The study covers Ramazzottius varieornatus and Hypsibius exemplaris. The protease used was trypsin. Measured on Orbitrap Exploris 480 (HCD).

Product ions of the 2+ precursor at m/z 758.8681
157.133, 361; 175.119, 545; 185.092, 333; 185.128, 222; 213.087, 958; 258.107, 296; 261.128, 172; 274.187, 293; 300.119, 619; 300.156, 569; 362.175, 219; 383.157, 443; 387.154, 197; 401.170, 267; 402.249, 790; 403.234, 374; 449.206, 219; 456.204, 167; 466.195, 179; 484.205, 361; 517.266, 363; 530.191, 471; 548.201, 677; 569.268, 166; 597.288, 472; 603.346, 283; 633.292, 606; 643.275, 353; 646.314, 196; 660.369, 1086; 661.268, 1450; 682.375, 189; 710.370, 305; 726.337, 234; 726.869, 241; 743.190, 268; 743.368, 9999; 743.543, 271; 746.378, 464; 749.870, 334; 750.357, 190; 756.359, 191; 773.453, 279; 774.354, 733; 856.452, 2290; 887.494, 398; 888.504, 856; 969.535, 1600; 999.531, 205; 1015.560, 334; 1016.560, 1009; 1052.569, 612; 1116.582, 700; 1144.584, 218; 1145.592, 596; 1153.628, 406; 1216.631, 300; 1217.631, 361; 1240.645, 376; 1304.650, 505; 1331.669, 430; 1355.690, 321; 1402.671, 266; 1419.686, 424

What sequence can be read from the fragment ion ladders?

A precursor at m/z 758.8681 with charge 2+ means a neutral mass of 1515.722 Da.

y ions read from the C-terminal end; the starting point is water plus a proton (19.018):
y1 175.119: +156.101 = R
y3 402.249: +227.130 = a gap (could be A + R, or L/I + N, or Q + V, in either order)
y5 646.314: +244.065 = a gap (could be D + E, in either order)
y6 743.368: +97.054 = P
y7 856.452: +113.084 = L/I
y8 969.535: +113.083 = L/I
y? 1304.650: +335.115 = a stretch of undetermined residues
y? 1419.686: +115.036 = D
Beyond the last y ion, up to the whole peptide (MH+): 97.04 = P

b-ion series, N-terminus onward, starting at 1.007 (a proton):
b2 213.087: +212.080 = a gap (could be D + P, in either order)
b3 300.119: +87.032 = S
b4 401.170: +101.051 = T
b5 548.201: +147.031 = M(+15.99)

That gives PDSTM(+15.99)LLP[244.065 Da][227.130 Da]R; these steps do not settle the rest. Mass does not tell L from I, so L stands for either.

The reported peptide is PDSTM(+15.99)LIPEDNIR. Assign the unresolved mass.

Gap 244.065 -> ED (244.070)
Gap 227.130 -> NI (227.127)
The whole peptide comes to 1515.724 Da, against 1515.722 measured.

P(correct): 99%
Fragment ions:
- y6, 743.37
- y7, 856.45
- y8, 969.54
- b2, 213.09
- y3, 402.25
- b5, 548.20
- b3, 300.12
- y9-CH4SO, 1052.57
- y1, 175.12
- y11, 1304.65
- b6-CH4SO, 597.29
- b5-H2O, 530.19
- b4-H2O, 383.16
- y12, 1419.69
- y10-CH4SO, 1153.63
- y11-CH4SO, 1240.65
- b5-CH4SO, 484.21
- b6-H2O, 643.28
- precursor-H2O(2+), 749.87
- a2, 185.09
- b7-CH4SO, 710.37
- b4, 401.17
- precursor-CH4SO(2+), 726.87
- y6-NH3, 726.34
- internal-STM(+15.99)L, 449.21
- internal-TM(+15.99)L, 362.18
- y5, 646.31
- b7-H2O, 756.36
- precursor-NH3(2+), 750.36
- internal-M(+15.99)L, 261.13
Likely co-fragmented peptide: IADAEQNLGSIEVR, charge 2, m/z 757.90; its peaks: b2 185.13, y2 274.19, b3 300.16, y5 603.35, y6 660.37, y7 773.45, y8 887.49